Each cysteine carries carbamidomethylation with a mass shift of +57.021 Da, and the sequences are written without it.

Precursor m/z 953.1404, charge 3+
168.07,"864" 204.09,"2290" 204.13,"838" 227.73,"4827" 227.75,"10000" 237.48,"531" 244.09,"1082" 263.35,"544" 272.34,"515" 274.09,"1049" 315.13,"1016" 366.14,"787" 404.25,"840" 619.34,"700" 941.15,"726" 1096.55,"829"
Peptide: DQAFGNGSGIIIVAETSTGCLFAGSSLGK
P(correct): 0.60
Runners-up: none close
Observed mass: 2856.399 Da
Matched peaks: y2 204.13; y4 404.25; y7 619.34; y11 1096.55; b2 244.09; b3 315.13

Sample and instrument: Proteins were subjected to digestion with trypsin. Fragmentation: HCD.